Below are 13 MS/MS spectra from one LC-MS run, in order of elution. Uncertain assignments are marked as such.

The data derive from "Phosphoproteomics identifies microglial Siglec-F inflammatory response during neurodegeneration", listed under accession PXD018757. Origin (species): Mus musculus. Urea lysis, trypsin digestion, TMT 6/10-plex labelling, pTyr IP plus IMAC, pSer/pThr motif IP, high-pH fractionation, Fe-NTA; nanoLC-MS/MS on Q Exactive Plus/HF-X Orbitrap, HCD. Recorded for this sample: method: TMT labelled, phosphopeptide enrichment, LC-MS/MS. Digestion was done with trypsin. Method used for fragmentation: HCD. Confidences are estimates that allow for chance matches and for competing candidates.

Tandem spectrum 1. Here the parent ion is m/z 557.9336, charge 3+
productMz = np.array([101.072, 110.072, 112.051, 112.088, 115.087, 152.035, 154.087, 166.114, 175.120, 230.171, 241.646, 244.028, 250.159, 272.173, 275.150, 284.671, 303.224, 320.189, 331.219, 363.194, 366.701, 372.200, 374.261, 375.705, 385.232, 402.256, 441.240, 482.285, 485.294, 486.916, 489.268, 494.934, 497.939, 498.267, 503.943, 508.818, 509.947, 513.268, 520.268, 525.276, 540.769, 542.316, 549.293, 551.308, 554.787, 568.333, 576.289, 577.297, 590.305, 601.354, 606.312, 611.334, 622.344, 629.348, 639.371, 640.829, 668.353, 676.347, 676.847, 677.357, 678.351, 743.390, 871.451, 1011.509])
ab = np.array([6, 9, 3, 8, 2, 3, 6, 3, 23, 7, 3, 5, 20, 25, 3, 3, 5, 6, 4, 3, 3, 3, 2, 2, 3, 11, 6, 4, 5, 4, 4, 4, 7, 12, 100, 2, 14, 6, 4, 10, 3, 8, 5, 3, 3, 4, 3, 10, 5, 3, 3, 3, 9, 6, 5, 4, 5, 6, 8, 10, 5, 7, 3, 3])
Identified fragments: {"175.120": "y1", "166.114": "y2 2+", "250.159": "y4 2+", "331.219": "b1", "402.256": "b2", "549.293": "b3", "606.312": "b4", "385.232": "y3-NH3", "482.285": "y4-NH3", "241.646": "y4-NH3 2+", "568.333": "y5-H3PO4", "284.671": "y5-H3PO4 2+", "639.371": "y6-H3PO4", "320.189": "y6-H3PO4 2+", "441.240": "y8-H3PO4 2+", "513.268": "y10-H3PO4 2+", "485.294": "b3-CH4SO", "542.316": "b4-CH4SO", "629.348": "b5-CH4SO", "743.390": "b6-CH4SO", "871.451": "b7-CH4SO", "303.224": "a1", "374.261": "a2", "525.276": "p-H3PO4 3+", "101.072": "Imm-Q", "112.088": "Imm-R-NH3", "230.171": "tag ion"}
Candidate: [TMT6plex]-TAM[Oxidation]GSNQAS[Phospho]PARR
Estimated confidence: very strong, 99%
PTMs: a TMT 6/10/11-plex tag on the N-terminus, oxidation on M3 and phosphorylation on S9 | Protein: Protein Niban 1 (Niban1, Q3UW53) | Precursor neutral mass: 1670.779 Da

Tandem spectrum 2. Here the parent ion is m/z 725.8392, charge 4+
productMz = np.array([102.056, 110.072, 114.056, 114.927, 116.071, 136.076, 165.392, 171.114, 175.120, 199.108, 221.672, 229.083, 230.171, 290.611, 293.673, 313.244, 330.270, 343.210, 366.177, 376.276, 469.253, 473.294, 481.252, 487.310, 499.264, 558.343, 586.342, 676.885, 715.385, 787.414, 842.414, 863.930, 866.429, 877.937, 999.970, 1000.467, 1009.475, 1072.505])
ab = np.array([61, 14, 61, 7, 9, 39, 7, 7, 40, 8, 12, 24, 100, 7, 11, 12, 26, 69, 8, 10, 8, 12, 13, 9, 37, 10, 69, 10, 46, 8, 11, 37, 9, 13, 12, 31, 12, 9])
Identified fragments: {"175.120": "y1", "343.210": "y3", "114.056": "b1", "229.083": "b2", "586.342": "b3", "293.673": "b3 2+", "715.385": "b4", "842.414": "b15 2+", "877.937": "b16 2+", "499.264": "y5-H3PO4", "290.611": "y5-NH3 2+", "558.343": "a3", "171.114": "int. PT-CO", "199.108": "int. PT", "473.294": "int. DK[TMT6plex]", "487.310": "int. K[TMT6plex]E", "102.056": "Imm-E", "136.076": "Imm-Y", "230.171": "tag ion"}
Candidate: [Acetyl]-ADK[TMT6plex]EAGGGDAGPRETAPTSTYSS[Phospho]PAR
Estimated confidence: moderate, 70%
Also possible: [Acetyl]-ADK[TMT6plex]EAGGGDAGPRETAPTSTYS[Phospho]SPAR, very weak, 15%; none of these, very weak, 15%
Localization is not certain.
Protein: Heat shock 70 kDa protein 12A (Hspa12a, Q8K0U4) | Precursor neutral mass: 2899.328 Da

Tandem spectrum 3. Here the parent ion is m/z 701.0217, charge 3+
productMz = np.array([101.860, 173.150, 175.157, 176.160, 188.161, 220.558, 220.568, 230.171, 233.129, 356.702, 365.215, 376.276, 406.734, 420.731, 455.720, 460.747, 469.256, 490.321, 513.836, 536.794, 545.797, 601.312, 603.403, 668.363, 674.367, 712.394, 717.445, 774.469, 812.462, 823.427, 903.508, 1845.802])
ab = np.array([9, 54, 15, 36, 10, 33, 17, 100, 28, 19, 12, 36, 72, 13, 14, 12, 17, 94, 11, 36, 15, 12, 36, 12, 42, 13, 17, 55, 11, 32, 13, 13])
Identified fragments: {"376.276": "y1", "490.321": "y2", "603.403": "y3", "717.445": "y4", "774.469": "y5", "903.508": "y6", "712.394": "b4-H3PO4", "356.702": "b4-H3PO4 2+", "420.731": "b5-H3PO4 2+", "469.256": "b6-H3PO4 2+", "668.363": "p-H3PO4 3+", "230.171": "tag ion"}
Candidate: [TMT6plex]-S[Phospho]REQQPYEGNINK[TMT6plex]
Estimated confidence: very strong, 99%
PTMs: a TMT 6/10/11-plex tag on the N-terminus, phosphorylation on S1 and a TMT 6/10/11-plex tag on K13 | Protein: Leucine-rich repeat-containing protein 7 (Lrrc7, Q80TE7) | Precursor neutral mass: 2100.043 Da

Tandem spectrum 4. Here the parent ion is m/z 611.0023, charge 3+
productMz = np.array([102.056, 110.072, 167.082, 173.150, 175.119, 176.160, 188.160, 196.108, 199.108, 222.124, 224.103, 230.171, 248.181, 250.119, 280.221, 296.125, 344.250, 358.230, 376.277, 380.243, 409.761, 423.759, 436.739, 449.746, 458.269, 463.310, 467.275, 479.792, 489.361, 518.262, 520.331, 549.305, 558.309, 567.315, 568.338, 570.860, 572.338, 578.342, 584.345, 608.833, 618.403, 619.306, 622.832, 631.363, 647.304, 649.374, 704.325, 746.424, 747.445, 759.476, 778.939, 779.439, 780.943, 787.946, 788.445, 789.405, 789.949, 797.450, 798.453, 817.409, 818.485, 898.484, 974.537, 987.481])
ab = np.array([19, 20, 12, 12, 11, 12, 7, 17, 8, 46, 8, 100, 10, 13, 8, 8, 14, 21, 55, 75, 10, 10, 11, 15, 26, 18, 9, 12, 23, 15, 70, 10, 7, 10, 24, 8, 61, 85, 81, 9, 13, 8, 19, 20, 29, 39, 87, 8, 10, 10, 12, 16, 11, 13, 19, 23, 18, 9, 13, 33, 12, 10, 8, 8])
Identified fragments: {"376.277": "y1", "489.361": "y2", "618.403": "y3", "747.445": "y4", "818.485": "y5", "759.476": "b3", "380.243": "b3 2+", "423.759": "b4 2+", "974.537": "y7-H3PO4", "458.269": "b5-H3PO4 2+", "558.309": "b7-H3PO4 2+", "622.832": "b8-H3PO4 2+", "578.342": "p-H3PO4 3+", "102.056": "Imm-E", "230.171": "tag ion"}
Candidate: [TMT6plex]-K[TMT6plex]GDSS[Phospho]AEELK[TMT6plex]
Estimated confidence: strong, 95%
Also possible: [TMT6plex]-K[TMT6plex]GDS[Phospho]SAEELK[TMT6plex], very weak, 5%
Localization is not certain.
PTMs: a TMT 6/10/11-plex tag on the N-terminus, a TMT 6/10/11-plex tag on K1, phosphorylation on S5 and a TMT 6/10/11-plex tag on K10 | Protein: Large ribosomal subunit protein eL13 (Rpl13, P47963) | Precursor neutral mass: 1829.985 Da

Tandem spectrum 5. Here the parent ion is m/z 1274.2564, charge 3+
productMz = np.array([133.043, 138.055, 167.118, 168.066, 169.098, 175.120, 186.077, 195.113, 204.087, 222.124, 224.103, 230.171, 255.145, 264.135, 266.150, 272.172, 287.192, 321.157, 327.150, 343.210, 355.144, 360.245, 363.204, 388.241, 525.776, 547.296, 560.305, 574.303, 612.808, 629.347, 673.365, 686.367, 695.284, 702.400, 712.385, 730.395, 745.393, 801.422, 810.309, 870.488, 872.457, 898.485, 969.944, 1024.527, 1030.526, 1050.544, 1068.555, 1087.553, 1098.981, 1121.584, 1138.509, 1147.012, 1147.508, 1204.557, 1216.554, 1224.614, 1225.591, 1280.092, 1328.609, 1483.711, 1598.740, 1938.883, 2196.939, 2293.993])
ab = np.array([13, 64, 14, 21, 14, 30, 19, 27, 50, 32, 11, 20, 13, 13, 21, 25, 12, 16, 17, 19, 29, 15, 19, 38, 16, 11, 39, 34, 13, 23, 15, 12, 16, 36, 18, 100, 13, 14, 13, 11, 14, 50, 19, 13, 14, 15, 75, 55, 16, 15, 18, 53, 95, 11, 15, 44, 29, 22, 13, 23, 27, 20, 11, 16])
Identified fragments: {"175.120": "y1", "272.172": "y2", "343.210": "y3", "673.365": "y7", "801.422": "y8", "872.457": "y9", "1030.526": "y11", "1087.553": "y12", "1224.614": "y13", "612.808": "y13 2+", "1483.711": "y15", "1598.740": "y16", "1938.883": "y19", "969.944": "y19 2+", "1147.012": "y22 2+", "287.192": "b1", "388.241": "b2", "629.347": "b5", "730.395": "b6", "898.485": "b8", "255.145": "y2-NH3", "712.385": "b6-H2O", "1068.555": "b10-H3PO4", "360.245": "a2", "702.400": "a6", "870.488": "a8", "167.118": "int. PP-CO", "169.098": "int. PA", "195.113": "int. PP", "266.150": "int. PPA", "355.144": "int. PPC[Carbamidomethyl]", "363.204": "int. PPPA", "695.284": "int. PPC[Carbamidomethyl]PQD", "133.043": "Imm-C(cam)", "230.171": "tag ion", "1147.508": "y22 2+ isotope"}
Candidate: [TMT6plex]-GTPSGTPATS[Phospho]PPPAPPC[Carbamidomethyl]PQDDC[Carbamidomethyl]VHGSAAQASATAPR
Estimated confidence: strong, 90%
Also possible: [TMT6plex]-GTPSGTPAT[Phospho]SPPPAPPC[Carbamidomethyl]PQDDC[Carbamidomethyl]VHGSAAQASATAPR, very weak, 10%
Localization is not certain.
PTMs: a TMT 6/10/11-plex tag on the N-terminus, phosphorylation on S10, carbamidomethylation on C17 and carbamidomethylation on C22 | Protein: Hamartin (Tsc1, Q9EP53) | Precursor neutral mass: 3819.747 Da

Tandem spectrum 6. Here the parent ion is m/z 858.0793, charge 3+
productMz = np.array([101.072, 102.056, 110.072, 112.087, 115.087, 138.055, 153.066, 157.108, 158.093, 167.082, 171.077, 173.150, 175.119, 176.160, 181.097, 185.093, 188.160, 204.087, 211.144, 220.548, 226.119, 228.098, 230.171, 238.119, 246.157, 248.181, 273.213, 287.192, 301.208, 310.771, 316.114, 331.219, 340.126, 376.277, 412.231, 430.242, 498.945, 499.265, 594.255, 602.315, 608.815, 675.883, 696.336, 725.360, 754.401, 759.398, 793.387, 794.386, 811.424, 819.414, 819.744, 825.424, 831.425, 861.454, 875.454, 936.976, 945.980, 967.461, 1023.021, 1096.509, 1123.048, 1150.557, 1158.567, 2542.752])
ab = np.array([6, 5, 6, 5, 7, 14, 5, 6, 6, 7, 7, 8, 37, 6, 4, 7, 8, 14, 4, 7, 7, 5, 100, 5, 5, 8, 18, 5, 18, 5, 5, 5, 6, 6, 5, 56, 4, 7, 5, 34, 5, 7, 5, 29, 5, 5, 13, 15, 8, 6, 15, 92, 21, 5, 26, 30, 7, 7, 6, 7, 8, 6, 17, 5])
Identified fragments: {"175.119": "y1", "246.157": "y2", "430.242": "y4", "301.208": "b1", "602.315": "b3", "754.401": "b9 2+", "811.424": "b10 2+", "875.454": "b11 2+", "157.108": "y1-H2O", "158.093": "y1-NH3", "412.231": "y4-H2O", "499.265": "y5-H3PO4", "725.360": "y7-H3PO4", "967.461": "y9-H3PO4", "1096.509": "y10-H3PO4", "936.976": "y15-H3PO4 2+", "1023.021": "b14-H3PO4 2+", "273.213": "a1", "825.424": "p-H3PO4 3+", "167.082": "int. PS-H2O", "185.093": "int. PS", "226.119": "int. QP", "101.072": "Imm-Q", "102.056": "Imm-E", "112.087": "Imm-R-NH3", "230.171": "tag ion"}
Candidate: [TMT6plex]-AWDGQSFK[TMT6plex]ENQPES[Phospho]PSAR
Estimated confidence: very strong, 99%
PTMs: a TMT 6/10/11-plex tag on the N-terminus, a TMT 6/10/11-plex tag on K8 and phosphorylation on S14 | Protein: Ribosomal biogenesis protein LAS1L (Las1l, A2BE28) | Precursor neutral mass: 2571.216 Da

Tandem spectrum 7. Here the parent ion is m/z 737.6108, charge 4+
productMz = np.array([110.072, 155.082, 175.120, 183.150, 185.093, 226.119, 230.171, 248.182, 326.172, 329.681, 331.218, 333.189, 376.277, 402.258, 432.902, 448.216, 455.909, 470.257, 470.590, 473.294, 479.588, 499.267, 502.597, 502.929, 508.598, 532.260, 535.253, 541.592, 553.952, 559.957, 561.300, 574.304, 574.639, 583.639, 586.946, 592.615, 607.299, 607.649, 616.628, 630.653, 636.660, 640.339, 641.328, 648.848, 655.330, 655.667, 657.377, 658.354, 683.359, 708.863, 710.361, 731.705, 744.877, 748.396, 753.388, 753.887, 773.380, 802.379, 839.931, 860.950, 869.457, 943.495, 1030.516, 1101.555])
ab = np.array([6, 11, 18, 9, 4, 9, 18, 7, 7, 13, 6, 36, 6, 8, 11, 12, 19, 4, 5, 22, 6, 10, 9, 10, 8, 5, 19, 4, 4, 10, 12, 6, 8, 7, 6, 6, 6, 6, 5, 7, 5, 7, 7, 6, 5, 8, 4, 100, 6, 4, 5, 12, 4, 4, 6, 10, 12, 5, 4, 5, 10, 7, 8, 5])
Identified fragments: {"175.120": "y1", "333.189": "y3", "448.216": "y4", "561.300": "y5", "658.354": "y6", "329.681": "y6 2+", "773.380": "y7", "943.495": "y9", "1030.516": "y10", "1101.555": "y11", "331.218": "b1", "402.258": "b2", "473.294": "b3", "657.377": "b5", "869.457": "b7", "648.848": "b10 2+", "432.902": "b10 3+", "592.615": "b15 3+", "640.339": "y6-H2O", "641.328": "y6-NH3", "655.330": "y14-NH3 2+", "683.359": "b11-H3PO4 2+", "802.379": "b13-H2O 2+", "155.082": "int. PG", "185.093": "int. PS", "226.119": "int. PGA", "326.172": "int. LDP", "230.171": "tag ion"}
Candidate: [TMT6plex]-TAAPSPDRRDS[Phospho]ASPGAASGLDPLDSAR
Estimated confidence: moderate, 65%
Also possible: [TMT6plex]-TAAPSPDRRDSAS[Phospho]PGAASGLDPLDSAR, very weak, 35%
Localization is not certain.
Protein: Potassium/sodium hyperpolarization-activated cyclic nucleotide-gated channel 2 (Hcn2, O88703) | Precursor neutral mass: 2946.414 Da

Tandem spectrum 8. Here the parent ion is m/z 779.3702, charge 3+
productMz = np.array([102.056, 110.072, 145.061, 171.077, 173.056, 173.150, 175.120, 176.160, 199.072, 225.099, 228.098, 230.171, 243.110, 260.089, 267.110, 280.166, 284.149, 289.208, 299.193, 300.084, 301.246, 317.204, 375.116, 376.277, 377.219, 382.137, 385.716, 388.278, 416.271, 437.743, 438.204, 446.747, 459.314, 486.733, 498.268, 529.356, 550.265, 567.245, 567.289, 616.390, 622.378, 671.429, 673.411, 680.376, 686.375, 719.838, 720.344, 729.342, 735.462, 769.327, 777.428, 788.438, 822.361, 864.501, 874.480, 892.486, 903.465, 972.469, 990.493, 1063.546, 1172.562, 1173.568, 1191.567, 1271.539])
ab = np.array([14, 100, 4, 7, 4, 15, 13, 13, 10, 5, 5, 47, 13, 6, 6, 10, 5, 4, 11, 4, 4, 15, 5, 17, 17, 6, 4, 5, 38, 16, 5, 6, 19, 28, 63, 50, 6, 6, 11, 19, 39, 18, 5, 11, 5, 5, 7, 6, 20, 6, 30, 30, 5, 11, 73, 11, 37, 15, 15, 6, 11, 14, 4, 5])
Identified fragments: {"175.120": "y1", "498.268": "y4", "438.204": "y7 2+", "486.733": "y8 2+", "317.204": "b1", "416.271": "b2", "529.356": "b3", "616.390": "b4", "673.411": "b5", "788.438": "b6", "903.465": "b7", "990.493": "b8", "567.289": "y5-H3PO4", "284.149": "y5-H3PO4 2+", "680.376": "y6-H3PO4", "777.428": "y7-H3PO4", "874.480": "y8-H3PO4", "437.743": "y8-H3PO4 2+", "289.208": "a1", "388.278": "a2", "145.061": "int. SG", "173.056": "int. GD", "260.089": "int. SGD", "375.116": "int. SGDD", "102.056": "Imm-E", "230.171": "tag ion"}
Candidate: [TMT6plex]-SVLSGDDSTGSEPPLS[Phospho]PPER
Estimated confidence: very strong, 99%
PTMs: a TMT 6/10/11-plex tag on the N-terminus and phosphorylation on S16 | Protein: Voltage-gated potassium channel KCNC2 (Kcnc2, Q14B80) | Precursor neutral mass: 2335.089 Da

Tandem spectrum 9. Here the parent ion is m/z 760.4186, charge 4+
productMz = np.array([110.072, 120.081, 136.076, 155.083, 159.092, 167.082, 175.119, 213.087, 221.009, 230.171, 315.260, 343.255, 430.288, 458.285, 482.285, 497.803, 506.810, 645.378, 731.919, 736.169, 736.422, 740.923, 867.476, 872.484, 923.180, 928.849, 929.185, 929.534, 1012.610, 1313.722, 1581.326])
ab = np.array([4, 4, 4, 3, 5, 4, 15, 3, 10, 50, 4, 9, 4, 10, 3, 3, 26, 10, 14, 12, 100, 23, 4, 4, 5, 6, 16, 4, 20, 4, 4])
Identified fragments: {"175.119": "y1", "458.285": "y7 2+", "1012.610": "y8", "506.810": "y8 2+", "343.255": "b1", "430.288": "b2", "645.378": "b4", "497.803": "y8-H2O 2+", "740.923": "y12-H3PO4 2+", "315.260": "a1", "159.092": "Imm-W", "230.171": "tag ion"}
Candidate: [TMT6plex]-LSSQLSEEK[TMT6plex]WNS[Phospho]VPPASAGK[TMT6plex]R
Estimated confidence: weak, 55%
Also possible: [TMT6plex]-LSSQLS[Phospho]EEK[TMT6plex]WNSVPPASAGK[TMT6plex]R, very weak, 35%
Localization is not certain.
Protein: Protein LYRIC (Mtdh, Q80WJ7) | Precursor neutral mass: 3037.645 Da

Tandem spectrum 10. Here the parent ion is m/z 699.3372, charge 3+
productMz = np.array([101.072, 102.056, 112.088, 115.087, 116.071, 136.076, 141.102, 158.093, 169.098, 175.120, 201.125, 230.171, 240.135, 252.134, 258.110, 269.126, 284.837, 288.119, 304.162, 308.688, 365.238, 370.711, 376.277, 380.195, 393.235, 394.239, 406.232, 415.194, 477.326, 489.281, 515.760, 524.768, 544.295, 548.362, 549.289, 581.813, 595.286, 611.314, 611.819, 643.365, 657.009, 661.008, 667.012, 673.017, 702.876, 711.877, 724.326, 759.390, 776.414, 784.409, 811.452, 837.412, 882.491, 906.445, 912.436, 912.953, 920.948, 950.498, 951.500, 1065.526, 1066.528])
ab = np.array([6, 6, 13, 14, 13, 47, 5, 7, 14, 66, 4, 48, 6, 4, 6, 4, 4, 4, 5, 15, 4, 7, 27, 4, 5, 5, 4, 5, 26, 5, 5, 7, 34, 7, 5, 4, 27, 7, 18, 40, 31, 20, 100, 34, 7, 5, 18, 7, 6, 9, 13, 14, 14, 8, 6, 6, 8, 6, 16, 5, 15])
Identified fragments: {"175.120": "y1", "304.162": "y2", "595.286": "y4", "724.326": "y5", "837.412": "y6", "950.498": "y7", "1065.526": "y8", "611.314": "y9 2+", "393.235": "b1", "158.093": "y1-NH3", "415.194": "y3-NH3", "549.289": "b3-H3PO4", "524.768": "b7-H3PO4 2+", "365.238": "a1", "101.072": "Imm-Q", "102.056": "Imm-E", "112.088": "Imm-R-NH3", "136.076": "Imm-Y", "230.171": "tag ion"}
Candidate: [TMT6plex]-YS[Phospho]SLDRDLIEYQER
Estimated confidence: weak, 55%
Also possible: [TMT6plex]-YSS[Phospho]LDRDLIEYQER, weak, 45%
Localization is not certain.
Protein: DENN domain-containing protein 2A (Dennd2a, Q8C4S8) | Precursor neutral mass: 2094.990 Da

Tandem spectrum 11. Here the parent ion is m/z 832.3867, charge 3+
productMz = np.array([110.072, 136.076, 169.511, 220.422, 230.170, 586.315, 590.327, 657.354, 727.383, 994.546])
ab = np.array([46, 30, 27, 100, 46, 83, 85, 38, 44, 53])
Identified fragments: {"590.327": "y5", "727.383": "y6", "994.546": "y9", "586.315": "b4", "657.354": "b5", "110.072": "Imm-H", "136.076": "Imm-Y", "230.170": "tag ion"}
Candidate: [TMT6plex]-NGGQASSS[Phospho]PNYEGPLHSLQSR
Estimated confidence: very weak, 35%
Also possible: [TMT6plex]-NGGQASS[Phospho]SPNYEGPLHSLQSR, very weak, 30%; [TMT6plex]-NGGQAS[Phospho]SSPNYEGPLHSLQSR, very weak, 15%; [TMT6plex]-NGGQASSSPNY[Phospho]EGPLHSLQSR, very weak, 5%
Localization is not certain.
Protein: Transcription factor 4 (Tcf4, Q60722) | Precursor neutral mass: 2494.138 Da

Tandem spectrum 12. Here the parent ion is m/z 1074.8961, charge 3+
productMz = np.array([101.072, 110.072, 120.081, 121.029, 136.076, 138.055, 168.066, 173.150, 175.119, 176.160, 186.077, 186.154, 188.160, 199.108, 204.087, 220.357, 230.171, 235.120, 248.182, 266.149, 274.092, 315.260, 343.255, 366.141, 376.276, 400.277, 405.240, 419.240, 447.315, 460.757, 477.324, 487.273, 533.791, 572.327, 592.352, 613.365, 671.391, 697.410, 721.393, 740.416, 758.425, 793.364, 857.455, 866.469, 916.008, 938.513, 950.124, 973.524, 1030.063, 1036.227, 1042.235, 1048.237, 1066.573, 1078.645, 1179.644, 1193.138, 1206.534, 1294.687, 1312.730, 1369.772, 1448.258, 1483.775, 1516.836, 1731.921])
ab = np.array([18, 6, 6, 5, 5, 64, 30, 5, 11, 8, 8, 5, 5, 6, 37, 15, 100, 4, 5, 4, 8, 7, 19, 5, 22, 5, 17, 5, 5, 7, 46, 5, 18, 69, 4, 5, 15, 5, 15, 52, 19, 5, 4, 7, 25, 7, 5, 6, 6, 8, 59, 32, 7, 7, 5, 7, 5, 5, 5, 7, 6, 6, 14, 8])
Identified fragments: {"376.276": "y1", "477.324": "y2", "592.352": "y3", "721.393": "y4", "1078.645": "y5", "613.365": "y6 2+", "1369.772": "y8", "1516.836": "y9", "1731.921": "y11", "866.469": "y11 2+", "916.008": "y12 2+", "973.524": "y13 2+", "1030.063": "y14 2+", "1193.138": "y17 2+", "343.255": "b1", "400.277": "b2", "572.327": "b4", "671.391": "b5", "857.455": "y11-H2O 2+", "740.416": "b6-H3PO4", "938.513": "b8-H3PO4", "1066.573": "b9-H3PO4", "1179.644": "b10-H3PO4", "1294.687": "b11-H3PO4", "315.260": "a1", "1042.235": "p-H3PO4 3+", "199.108": "int. PT", "101.072": "Imm-Q", "120.081": "Imm-F", "230.171": "tag ion"}
Candidate: [TMT6plex]-LGGDVS[Phospho]PTQIDVSQFGSFK[TMT6plex]EDTK[TMT6plex]
Estimated confidence: moderate, 70%
Also possible: [TMT6plex]-LGGDVSPT[Phospho]QIDVSQFGSFK[TMT6plex]EDTK[TMT6plex], very weak, 30%
Localization is not certain.
Protein: Microtubule-associated protein 1B (Map1b, P14873) | Precursor neutral mass: 3221.666 Da

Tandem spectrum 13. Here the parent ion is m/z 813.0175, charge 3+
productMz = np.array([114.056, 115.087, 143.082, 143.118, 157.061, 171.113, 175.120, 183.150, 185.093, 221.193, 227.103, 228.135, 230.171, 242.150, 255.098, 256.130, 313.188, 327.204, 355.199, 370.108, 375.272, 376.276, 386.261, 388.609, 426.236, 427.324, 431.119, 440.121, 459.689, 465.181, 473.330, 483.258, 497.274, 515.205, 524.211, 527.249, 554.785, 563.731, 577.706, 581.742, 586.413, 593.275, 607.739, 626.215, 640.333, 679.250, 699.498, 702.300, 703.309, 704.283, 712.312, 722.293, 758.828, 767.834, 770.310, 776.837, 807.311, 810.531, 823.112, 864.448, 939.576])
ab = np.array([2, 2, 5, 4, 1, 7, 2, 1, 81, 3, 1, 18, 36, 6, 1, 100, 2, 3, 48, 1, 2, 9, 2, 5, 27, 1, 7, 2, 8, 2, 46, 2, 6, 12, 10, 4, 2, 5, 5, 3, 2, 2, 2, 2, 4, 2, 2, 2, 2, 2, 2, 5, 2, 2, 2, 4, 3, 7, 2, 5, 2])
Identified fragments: {"376.276": "y1", "114.056": "b1", "185.093": "b2", "230.171": "tag ion"}
Candidate: [Acetyl]-AATVGDGSGTEEAC[Carbamidomethyl]RNM[Oxidation]ES[Phospho]K[TMT6plex]
Estimated confidence: weak, 45%
Also possible: [Acetyl]-AAT[Phospho]VGDGSGTEEAC[Carbamidomethyl]RNM[Oxidation]ESK[TMT6plex], very weak, 5%; [Acetyl]-AATVGDGS[Phospho]GTEEAC[Carbamidomethyl]RNM[Oxidation]ESK[TMT6plex], very weak, 5%; none of these, weak, 45%
Localization is not certain.
Precursor neutral mass: 2436.031 Da